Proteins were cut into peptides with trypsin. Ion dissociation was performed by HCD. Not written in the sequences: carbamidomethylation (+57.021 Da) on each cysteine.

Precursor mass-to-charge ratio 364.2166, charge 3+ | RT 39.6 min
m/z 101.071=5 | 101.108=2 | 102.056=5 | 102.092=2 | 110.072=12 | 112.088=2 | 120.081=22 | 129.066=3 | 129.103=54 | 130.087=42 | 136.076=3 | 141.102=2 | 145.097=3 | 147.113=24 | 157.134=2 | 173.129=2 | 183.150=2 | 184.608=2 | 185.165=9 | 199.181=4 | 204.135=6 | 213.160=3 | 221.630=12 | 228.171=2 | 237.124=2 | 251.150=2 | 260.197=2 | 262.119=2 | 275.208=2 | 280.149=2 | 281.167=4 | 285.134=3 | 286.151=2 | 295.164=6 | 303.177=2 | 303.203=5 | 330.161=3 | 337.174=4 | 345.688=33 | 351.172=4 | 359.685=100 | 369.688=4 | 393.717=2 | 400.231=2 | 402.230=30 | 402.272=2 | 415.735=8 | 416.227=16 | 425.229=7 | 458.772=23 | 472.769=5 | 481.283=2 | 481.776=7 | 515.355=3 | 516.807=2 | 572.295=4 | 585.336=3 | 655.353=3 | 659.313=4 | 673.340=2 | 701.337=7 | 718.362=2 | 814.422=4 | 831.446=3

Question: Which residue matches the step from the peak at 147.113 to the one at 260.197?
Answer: Difference 113.084, in line with leucine or isoleucine (L/I) (residue mass 113.084).

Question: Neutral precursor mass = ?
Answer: 1089.628 Da, obtained as 3 × (m/z − 1.00728).

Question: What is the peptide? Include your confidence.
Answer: {"RERFELLK": "99%"}

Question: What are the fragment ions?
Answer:
147.113,y1
260.197,y2
286.151,b2
221.630,b3(2+)
295.164,b4(2+)
718.362,b5
359.685,b5(2+)
831.446,b6
416.227,b6(2+)
472.769,b7(2+)
129.103,y1-H2O
130.087,y1-NH3
425.229,b3-NH3
572.295,b4-NH3
701.337,b5-NH3
351.172,b5-NH3(2+)
814.422,b6-NH3
101.108,immonium K
102.056,immonium E
112.088,immonium R-NH3
120.081,immonium F

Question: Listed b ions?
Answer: b2, b3, b4, b5, b6 and b7.